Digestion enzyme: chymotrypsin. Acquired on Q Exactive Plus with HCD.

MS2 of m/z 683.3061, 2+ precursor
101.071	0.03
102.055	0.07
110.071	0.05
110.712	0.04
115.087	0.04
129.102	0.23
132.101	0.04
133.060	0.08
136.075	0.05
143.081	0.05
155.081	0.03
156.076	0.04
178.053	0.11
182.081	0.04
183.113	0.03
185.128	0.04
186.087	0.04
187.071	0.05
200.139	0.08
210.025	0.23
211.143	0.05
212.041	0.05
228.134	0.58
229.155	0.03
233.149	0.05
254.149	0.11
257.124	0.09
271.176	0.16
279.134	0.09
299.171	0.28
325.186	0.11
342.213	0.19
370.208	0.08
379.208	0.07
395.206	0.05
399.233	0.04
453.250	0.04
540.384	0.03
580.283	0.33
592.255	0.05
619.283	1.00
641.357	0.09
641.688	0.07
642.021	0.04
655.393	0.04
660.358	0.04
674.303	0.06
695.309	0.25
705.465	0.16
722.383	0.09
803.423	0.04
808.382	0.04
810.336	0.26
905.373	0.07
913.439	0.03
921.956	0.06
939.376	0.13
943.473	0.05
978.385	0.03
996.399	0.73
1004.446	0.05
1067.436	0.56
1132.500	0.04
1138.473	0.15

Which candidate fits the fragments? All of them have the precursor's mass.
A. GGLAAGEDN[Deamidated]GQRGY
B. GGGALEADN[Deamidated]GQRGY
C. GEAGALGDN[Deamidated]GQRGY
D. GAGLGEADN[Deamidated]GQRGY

Answer: A
The matched b and y ions number 12 for A, 5 for B, 6 for C and 9 for D.

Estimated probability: 99%
Interpreted peaks: 101.071 -> imm(Q); 102.055 -> imm(E); 115.087 -> AA-28 internal; 136.075 -> imm(Y); 143.081 -> AA internal; 182.081 -> y1; 185.128 -> LA internal; 186.087 -> GQ internal; 187.071 -> GE internal; 200.139 -> a3; 228.134 -> b3; 271.176 -> a4; 299.171 -> b4; 342.213 -> a5; 370.208 -> b5; 395.206 -> y3; 580.283 -> y5; 674.303 -> precursor-18(2+); 695.309 -> y6; 810.336 -> y7; 939.376 -> y8; 978.385 -> y9-18; 996.399 -> y9; 1067.436 -> y10; 1138.473 -> y11